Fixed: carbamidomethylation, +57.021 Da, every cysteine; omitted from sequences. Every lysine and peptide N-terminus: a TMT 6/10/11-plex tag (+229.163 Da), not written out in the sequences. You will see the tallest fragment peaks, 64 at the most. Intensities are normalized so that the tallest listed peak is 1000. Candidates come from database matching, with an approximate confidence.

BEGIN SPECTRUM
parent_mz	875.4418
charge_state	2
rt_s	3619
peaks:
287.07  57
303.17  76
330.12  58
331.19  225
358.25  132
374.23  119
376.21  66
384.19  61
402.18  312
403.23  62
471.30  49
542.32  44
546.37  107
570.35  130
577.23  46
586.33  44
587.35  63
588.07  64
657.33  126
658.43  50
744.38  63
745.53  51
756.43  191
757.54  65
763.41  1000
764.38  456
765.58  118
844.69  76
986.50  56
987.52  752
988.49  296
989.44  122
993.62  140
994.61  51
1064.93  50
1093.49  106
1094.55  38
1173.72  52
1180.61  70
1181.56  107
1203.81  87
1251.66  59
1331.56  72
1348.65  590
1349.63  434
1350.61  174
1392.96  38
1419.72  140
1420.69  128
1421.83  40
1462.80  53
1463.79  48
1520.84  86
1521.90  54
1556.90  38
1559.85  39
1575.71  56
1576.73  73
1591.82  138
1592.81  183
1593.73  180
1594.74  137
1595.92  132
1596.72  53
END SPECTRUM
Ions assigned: 577.23 (y_5), 763.41 (y_6), 1093.49 (y_9), 1180.61 (y_10), 1251.66 (y_11), 1348.65 (y_12), 1419.72 (y_13), 331.19 (b_1), 402.18 (b_2), 570.35 (b_4), 657.33 (b_5), 744.38 (b_6), 987.52 (b_8), 1173.72 (b_9), 1462.80 (b_12), 1575.71 (b_13), 384.19 (b_2-H2O), 303.17 (a_1), 374.23 (a_2), 471.30 (a_3), 542.32 (a_4), 403.23 (b_2 M+1), 658.43 (b_5 M+1), 764.38 (y_6 M+1), 1094.55 (y_9 M+1), 1349.63 (y_12 M+1), 1420.69 (y_13 M+1), 1463.79 (b_12 M+1)
Top hit: TAPASSQDWSAMLR
P(correct): 99%
Modifications: only the fixed ones; Molecular formula: C72[13C]4H121N20[15N]O24S; Calculated monoisotopic mass: 1748.8719 Da; Precursor error: -1.6 ppm; Matched intensity: 61%; Residues whose order the peaks leave open: Q7-D8, S10-M12

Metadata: The analysed material came from Pelagomonas calceolata. Conditions of this sample: strain: CCMP1756; material: cells; medium: Aquil synthetic seawater; mixed conditions: iron replete, deplete and resupply at high and low light, day and night, plus pooled reference; fraction: 10. Digest: trypsin. Spectra were acquired by CID fragmentation; the instrument was LTQ Orbitrap Velos. MS2 resolution: low (0.5 m/z tolerance).